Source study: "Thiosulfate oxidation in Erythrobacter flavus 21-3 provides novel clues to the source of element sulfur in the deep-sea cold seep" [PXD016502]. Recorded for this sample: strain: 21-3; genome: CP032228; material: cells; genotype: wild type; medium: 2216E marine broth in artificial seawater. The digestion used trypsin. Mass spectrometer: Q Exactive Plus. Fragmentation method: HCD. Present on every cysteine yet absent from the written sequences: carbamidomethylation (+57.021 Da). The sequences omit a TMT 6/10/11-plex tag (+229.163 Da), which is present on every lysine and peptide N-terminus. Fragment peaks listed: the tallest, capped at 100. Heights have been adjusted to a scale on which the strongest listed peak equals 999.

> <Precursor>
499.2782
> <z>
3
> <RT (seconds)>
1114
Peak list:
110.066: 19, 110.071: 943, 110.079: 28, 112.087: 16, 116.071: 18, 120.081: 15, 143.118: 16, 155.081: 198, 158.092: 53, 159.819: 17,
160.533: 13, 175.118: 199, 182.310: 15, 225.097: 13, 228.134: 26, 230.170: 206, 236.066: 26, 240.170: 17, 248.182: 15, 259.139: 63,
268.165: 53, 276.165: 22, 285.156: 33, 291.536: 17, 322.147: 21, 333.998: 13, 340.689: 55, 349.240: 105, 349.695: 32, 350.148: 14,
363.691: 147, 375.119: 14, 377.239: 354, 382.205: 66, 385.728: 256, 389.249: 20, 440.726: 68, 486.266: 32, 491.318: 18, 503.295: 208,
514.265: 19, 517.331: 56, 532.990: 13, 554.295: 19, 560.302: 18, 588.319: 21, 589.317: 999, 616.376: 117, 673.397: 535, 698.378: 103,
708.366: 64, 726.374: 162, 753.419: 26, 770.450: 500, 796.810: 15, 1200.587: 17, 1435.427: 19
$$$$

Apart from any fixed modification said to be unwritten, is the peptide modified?
No modification to report.

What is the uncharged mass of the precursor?
Taking the proton mass 1.00728 off the m/z and then multiplying by 3 gives 1494.813 Da.

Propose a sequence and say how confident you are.
#1 FPDHPGINLTR | 0.99

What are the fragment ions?
| m/z | ion |
|---|---|
| 175.12 | y1+ |
| 276.17 | y2+ |
| 389.25 | y3+ |
| 503.30 | y4+ |
| 616.38 | y5+ |
| 673.40 | y6+ |
| 770.45 | y7+ |
| 385.73 | y7++ |
| 560.30 | y10++ |
| 377.24 | b1+ |
| 589.32 | b3+ |
| 726.37 | b4+ |
| 363.69 | b4++ |
| 440.73 | b6++ |
| 554.30 | b8++ |
| 158.09 | y1-NH3+ |
| 259.14 | y2-NH3+ |
| 486.27 | y4-NH3+ |
| 753.42 | y7-NH3+ |
| 708.37 | b4-H2O+ |
| 349.24 | a1+ |
| 698.38 | a4+ |
| 155.08 | int(PG) |
| 228.13 | int(IN) |
| 268.17 | int(PGI) |
| 285.16 | int(GIN) |
| 350.15 | int(PDH) |
| 382.21 | int(PGIN) |
| 110.07 | imm. H |
| 112.09 | imm. R-NH3 |
| 120.08 | imm. F |
| 230.17 | intact tag |